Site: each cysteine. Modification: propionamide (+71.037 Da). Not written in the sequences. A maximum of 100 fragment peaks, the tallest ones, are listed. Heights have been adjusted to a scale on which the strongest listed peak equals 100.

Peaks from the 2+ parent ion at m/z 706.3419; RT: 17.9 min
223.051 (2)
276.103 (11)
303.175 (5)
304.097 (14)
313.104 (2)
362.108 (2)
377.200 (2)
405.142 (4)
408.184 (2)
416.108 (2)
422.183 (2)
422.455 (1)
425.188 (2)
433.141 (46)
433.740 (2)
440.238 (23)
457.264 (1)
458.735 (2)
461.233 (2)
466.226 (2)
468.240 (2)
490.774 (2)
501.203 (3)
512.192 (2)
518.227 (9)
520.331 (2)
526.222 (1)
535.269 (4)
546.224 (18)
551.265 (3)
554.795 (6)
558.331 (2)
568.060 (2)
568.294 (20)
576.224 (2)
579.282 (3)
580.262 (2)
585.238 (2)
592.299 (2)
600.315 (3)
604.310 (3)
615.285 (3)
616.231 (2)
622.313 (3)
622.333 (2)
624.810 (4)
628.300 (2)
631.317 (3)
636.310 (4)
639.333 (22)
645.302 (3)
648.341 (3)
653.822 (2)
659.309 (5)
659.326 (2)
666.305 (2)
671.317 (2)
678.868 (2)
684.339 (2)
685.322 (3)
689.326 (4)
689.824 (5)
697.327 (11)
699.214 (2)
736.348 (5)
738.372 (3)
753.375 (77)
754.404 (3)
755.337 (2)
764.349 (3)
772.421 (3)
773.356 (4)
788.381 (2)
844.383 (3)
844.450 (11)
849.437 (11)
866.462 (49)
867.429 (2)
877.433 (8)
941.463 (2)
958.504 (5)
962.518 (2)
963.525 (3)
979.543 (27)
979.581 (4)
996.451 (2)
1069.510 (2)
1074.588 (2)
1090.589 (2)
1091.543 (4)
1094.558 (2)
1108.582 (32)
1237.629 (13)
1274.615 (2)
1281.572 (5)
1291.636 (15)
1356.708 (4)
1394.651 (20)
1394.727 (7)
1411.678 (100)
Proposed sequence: CEELLNAQHQR, 99%
Calculated mass: 1410.6674 Da; Precursor mass error: +1.3 ppm; Explained intensity: 72%; Backbone bonds with an ion: 9 of 10; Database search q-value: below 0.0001; Taxon: Homo sapiens; Measured neutral mass: 1410.669 Da; Residues whose order the peaks leave open: Q10-R11
Peak annotations:
  303.175 y2 +QR
  440.238 y3 +H
  568.294 y4 +Q
  639.333 y5 +A
  753.375 y6 +N
  866.462 y7 +L
  433.740 y7^2
  979.543 y8 +L
  1108.582 y9 +E
  554.795 y9^2
  1237.629 y10 +E
  304.097 b2 +CE
  433.141 b3 +E
  546.224 b4 +L
  659.309 b5 +L
  773.356 b6 +N
  844.383 b7 +A
  551.265 y4-NH3
  622.313 y5-NH3
  736.348 y6-NH3
  849.437 y7-NH3
  962.518 y8-NH3
  1090.589 y9-H2O
  1091.543 y9-NH3
  755.337 b6-H2O
  276.103 a2
  405.142 a3
  518.227 a4
  631.317 a5
  697.327 prec-H2O^2
  1411.678 prec

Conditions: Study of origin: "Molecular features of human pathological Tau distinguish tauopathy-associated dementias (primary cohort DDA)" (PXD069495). Organism of origin: Homo sapiens. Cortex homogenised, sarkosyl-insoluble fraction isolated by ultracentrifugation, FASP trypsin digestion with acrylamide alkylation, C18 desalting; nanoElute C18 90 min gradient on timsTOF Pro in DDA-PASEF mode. Sample conditions: material: cerebral cortex; clinical group: Alzheimer disease; extract: sarkosyl-insoluble fraction. Cleavage enzyme: trypsin. Mass spectrometer: timsTOF Pro.